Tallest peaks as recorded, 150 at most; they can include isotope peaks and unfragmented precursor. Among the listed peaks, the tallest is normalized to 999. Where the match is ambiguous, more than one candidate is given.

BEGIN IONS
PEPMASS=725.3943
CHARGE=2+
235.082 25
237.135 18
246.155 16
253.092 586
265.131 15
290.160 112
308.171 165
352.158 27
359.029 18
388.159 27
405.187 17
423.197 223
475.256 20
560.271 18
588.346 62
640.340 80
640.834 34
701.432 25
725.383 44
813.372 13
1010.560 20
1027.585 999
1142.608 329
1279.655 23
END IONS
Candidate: AVHDPTQILQTAR (prob. 99%)
Mods: none
Calculated mass: 1448.7736 Da
Mass error: +0.3 ppm
Explained intensity: 93%
Backbone bonds with an ion: 7 of 12
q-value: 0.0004
Protein: Proline--tRNA ligase (proS, B1XP53)
Neutral mass: 1448.774 Da
Assignments: int VH (237.14), y2 (246.16), int HD (253.09), b3-H2O (290.16), b3 (308.17), int VHD (352.16), b4-H2O (405.19), b4 (423.20), y4 (475.26), y5 (588.35), y11++ (640.34), y6 (701.43), y9-NH3 (1010.56), y9 (1027.59), y10 (1142.61), y11 (1279.66)

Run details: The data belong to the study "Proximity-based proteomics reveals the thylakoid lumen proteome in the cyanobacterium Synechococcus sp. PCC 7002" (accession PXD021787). Organisms in this study: Synechococcus sp. and Picosynechococcus sp. PCC 7002. Sample conditions: strain: PCC 7002; material: cells; medium: A+ medium, 37 °C, continuous light; treatment: biotin-phenol 2.5 mM 30 min then H2O2 10 mM 1 min (APEX2 labelling); extract: streptavidin enrichment of biotinylated proteins, on-bead trypsin digest. Proteins were subjected to digestion with trypsin. Mass spectrometer: Q Exactive HF-X. Note that fragments of known charge are reported as if singly charged.